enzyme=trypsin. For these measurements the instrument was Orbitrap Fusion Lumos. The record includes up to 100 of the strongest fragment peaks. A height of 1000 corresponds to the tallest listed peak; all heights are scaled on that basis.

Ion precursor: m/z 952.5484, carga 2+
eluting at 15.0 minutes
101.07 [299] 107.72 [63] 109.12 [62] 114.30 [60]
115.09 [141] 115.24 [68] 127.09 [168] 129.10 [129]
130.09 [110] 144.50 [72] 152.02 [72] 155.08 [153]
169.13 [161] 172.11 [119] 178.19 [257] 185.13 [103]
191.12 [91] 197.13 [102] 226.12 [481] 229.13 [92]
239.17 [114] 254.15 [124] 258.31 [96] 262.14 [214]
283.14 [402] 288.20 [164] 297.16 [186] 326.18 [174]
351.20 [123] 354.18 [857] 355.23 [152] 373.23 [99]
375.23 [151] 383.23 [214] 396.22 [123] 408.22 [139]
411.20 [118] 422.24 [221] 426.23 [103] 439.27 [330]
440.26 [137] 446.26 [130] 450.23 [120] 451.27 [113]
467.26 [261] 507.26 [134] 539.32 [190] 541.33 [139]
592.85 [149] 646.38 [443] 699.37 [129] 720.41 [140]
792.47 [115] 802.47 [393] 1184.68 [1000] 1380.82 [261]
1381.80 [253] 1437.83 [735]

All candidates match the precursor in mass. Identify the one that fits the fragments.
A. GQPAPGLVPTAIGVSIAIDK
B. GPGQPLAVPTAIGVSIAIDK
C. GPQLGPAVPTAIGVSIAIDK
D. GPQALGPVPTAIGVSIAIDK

Select D (GPQALGPVPTAIGVSIAIDK).

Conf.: 99%
Annotated peaks: 101.07 -> Imm-Q, 127.09 -> a2, 129.10 -> y1-H2O, 130.09 -> y1-NH3, 155.08 -> b2, 169.13 -> int PV-CO, 185.13 -> int AL, 197.13 -> int PV, 226.12 -> int PQ, 254.15 -> int GPV, 262.14 -> y2, 283.14 -> b3, 297.16 -> int PQA, 326.18 -> a4, 351.20 -> int GPVP, 354.18 -> b4, 375.23 -> y3, 383.23 -> int PTAI, 439.27 -> a5, 446.26 -> y4, 450.23 -> b5-NH3, 467.26 -> b5, 507.26 -> b6-NH3, 539.32 -> int PTAIGV, 541.33 -> y5-H2O, 592.85 -> y12²⁺, 646.38 -> y6, 720.41 -> b8, 802.47 -> y8, 1184.68 -> y12, 1437.83 -> y15